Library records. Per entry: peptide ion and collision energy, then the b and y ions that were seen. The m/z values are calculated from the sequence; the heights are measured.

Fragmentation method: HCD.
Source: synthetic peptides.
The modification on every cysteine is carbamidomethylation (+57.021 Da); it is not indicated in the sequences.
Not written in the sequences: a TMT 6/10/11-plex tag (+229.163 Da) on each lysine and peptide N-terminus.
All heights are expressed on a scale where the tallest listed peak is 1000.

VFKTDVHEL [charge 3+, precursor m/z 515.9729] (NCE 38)
132.1019 / 20 [y1]
329.2386 / 20 [b1]
398.2034 / 30 [y3]
417.2861 / 20 [b3²⁺]
467.8099 / 10 [b4²⁺]
497.2718 / 10 [y4]
525.3234 / 1000 [b5²⁺]
574.8576 / 350 [b6²⁺]
643.3871 / 30 [b7²⁺]

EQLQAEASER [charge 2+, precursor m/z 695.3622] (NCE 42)
175.1190 / 1000 [y1]
304.1616 / 90 [y2]
359.2128 / 570 [b1]
391.1936 / 90 [y3]
462.2307 / 470 [y4]
487.2714 / 730 [b2]
591.2733 / 60 [y5]
600.3555 / 440 [b3]
662.3104 / 150 [y6]
728.4140 / 460 [b4]
790.3690 / 120 [y7]
799.4511 / 320 [b5]
903.4531 / 120 [y8]
928.4937 / 290 [b6]
999.5308 / 80 [b7]
1031.5116 / 180 [y9]
1086.5629 / 20 [b8]

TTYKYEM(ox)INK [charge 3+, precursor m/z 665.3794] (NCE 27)
331.2179 / 280 [b1]
376.2757 / 204 [y1]
432.2656 / 65 [b2]
476.7970 / 355 [b4²⁺]
490.3187 / 333 [y2]
558.3287 / 409 [b5²⁺]
595.3289 / 43 [b3]
603.4027 / 215 [y3]
622.8500 / 1000 [b6²⁺]
696.3677 / 301 [b7²⁺]
700.4046 / 86 [y7²⁺]
750.4381 / 215 [y4]
752.9097 / 226 [b8²⁺]
781.9363 / 75 [y8²⁺]
809.9312 / 97 [b9²⁺]
832.4601 / 183 [y9²⁺]
879.4807 / 75 [y5]
1042.5441 / 54 [y6]

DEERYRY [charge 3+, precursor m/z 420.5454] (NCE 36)
182.0812 / 190 [y1]
329.1770 / 190 [y4²⁺]
338.1823 / 280 [y2]
345.1971 / 1000 [b1]
380.1954 / 240 [b4²⁺]
393.6983 / 260 [y5²⁺]
458.2196 / 190 [y6²⁺]
461.7270 / 90 [b5²⁺]
474.2397 / 680 [b2]
501.2456 / 520 [y3]
603.2823 / 210 [b3]

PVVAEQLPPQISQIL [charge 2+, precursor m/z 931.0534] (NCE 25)
245.1860 / 20 [y2]
373.2445 / 20 [y3]
426.2914 / 20 [b2]
460.2766 / 20 [y4]
525.3598 / 30 [b3]
573.3607 / 10 [y5]
596.3969 / 20 [b4]
701.4192 / 260 [y6]
725.4395 / 30 [b5]
798.4720 / 10 [y7]
853.4981 / 170 [b6]
895.5247 / 360 [y8]
966.5822 / 1000 [b7]
1008.6088 / 20 [y9]
1063.6349 / 40 [b8]
1288.7462 / 50 [b10]
1401.8303 / 50 [b11]
1488.8623 / 10 [b12]

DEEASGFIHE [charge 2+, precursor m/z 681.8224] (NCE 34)
148.0604 / 10 [y1]
285.1194 / 1000 [y2]
345.1971 / 100 [b1]
398.2034 / 60 [y3]
474.2397 / 80 [b2]
602.2933 / 10 [y5]
603.2823 / 160 [b3]
608.2958 / 50 [b9²⁺]
674.3195 / 130 [b4]
761.3515 / 120 [b5]
818.3729 / 560 [b6]
965.4413 / 700 [b7]
1078.5254 / 250 [b8]

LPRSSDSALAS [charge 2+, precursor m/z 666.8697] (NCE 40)
106.0499 / 70 [y1]
177.0870 / 150 [y2]
343.2543 / 280 [b1]
385.7397 / 30 [b5²⁺]
440.3070 / 10 [b2]
443.2532 / 1000 [b6²⁺]
486.7692 / 370 [b7²⁺]
522.2878 / 590 [b8²⁺]
578.8298 / 500 [b9²⁺]
596.4081 / 10 [b3]
614.3484 / 170 [b10²⁺]
770.4722 / 10 [b5]
885.4991 / 180 [b6]
972.5312 / 150 [b7]
990.4850 / 200 [y10]
1043.5682 / 320 [b8]
1156.6523 / 70 [b9]

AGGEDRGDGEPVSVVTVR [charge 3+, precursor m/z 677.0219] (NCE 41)
175.1190 / 880 [y1]
274.1874 / 90 [y2]
301.2073 / 160 [b1]
375.2350 / 130 [y3]
408.2141 / 130 [b6²⁺]
415.2502 / 130 [b3]
436.7248 / 30 [b7²⁺]
474.3035 / 160 [y4]
494.2383 / 800 [b8²⁺]
522.7490 / 140 [b9²⁺]
544.2928 / 370 [b4]
573.3719 / 100 [y5]
587.2703 / 960 [b10²⁺]
635.7967 / 200 [b11²⁺]
659.3198 / 380 [b5]
660.4039 / 440 [y6]
685.3309 / 360 [b12²⁺]
685.8730 / 400 [y13²⁺]
728.8469 / 840 [b13²⁺]
743.3864 / 320 [y14²⁺]
759.4723 / 200 [y7]
778.3811 / 370 [b14²⁺]
827.9153 / 170 [b15²⁺]
856.5251 / 1000 [y8]
864.9292 / 150 [y17²⁺]
878.4391 / 80 [b16²⁺]
927.9734 / 160 [b17²⁺]
985.5677 / 70 [y9]
987.4693 / 30 [b8]
1042.5891 / 520 [y10]
1157.6161 / 30 [y11]
1173.5333 / 60 [b10]
1214.6376 / 200 [y12]